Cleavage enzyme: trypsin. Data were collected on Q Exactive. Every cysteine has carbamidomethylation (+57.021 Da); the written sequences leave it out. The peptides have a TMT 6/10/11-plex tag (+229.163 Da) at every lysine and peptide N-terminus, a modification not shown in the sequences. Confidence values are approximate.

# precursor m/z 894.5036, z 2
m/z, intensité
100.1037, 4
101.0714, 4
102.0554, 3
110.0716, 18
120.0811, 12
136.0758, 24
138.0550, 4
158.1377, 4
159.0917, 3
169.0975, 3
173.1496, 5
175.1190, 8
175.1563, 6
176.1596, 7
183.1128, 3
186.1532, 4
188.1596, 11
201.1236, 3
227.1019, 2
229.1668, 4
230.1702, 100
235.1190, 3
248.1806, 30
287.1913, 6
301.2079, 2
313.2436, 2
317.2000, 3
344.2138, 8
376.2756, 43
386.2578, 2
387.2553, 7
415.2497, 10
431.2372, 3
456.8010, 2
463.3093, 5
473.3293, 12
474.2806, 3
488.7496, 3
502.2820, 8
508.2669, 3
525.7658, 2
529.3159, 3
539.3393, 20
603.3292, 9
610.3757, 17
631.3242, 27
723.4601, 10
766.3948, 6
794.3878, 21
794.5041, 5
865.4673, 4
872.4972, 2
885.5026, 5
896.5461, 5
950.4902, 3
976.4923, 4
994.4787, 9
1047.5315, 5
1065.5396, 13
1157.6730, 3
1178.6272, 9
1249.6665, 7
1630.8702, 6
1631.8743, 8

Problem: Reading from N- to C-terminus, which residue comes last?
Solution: K (lysine).

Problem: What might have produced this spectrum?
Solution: GGASEYVTALAYK
Assignment confidence: 99%

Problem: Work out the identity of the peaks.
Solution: 102.0554 Imm-E | 136.0758 Imm-Y | 183.1128 int VT-H2O | 201.1236 int VT | 230.1702 cleaved tag | 287.1913 b1 | 344.2138 b2 | 376.2756 y1 | 387.2553 a3 | 415.2497 b3 | 502.2820 b4 | 539.3393 y2 | 603.3292 a5 | 610.3757 y3 | 631.3242 b5 | 723.4601 y4 | 766.3948 a6 | 794.3878 b6 | 794.5041 y5 | 885.5026 prec-H2O^2+ | 976.4923 b8-H2O | 1047.5315 b9-H2O | 1065.5396 b9 | 1157.6730 y8 | 1178.6272 b10 | 1249.6665 b11

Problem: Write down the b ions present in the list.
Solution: b1, b2, b3, b4, b5, b6, b9, b10 and b11.

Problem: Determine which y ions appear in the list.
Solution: y1, y2, y3, y4, y5 and y8.

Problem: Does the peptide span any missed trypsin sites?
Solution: Count: 0.

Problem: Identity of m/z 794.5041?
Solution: It is y5 at m/z 794.5041: the last 5 residues (ALAYK), charge 1+.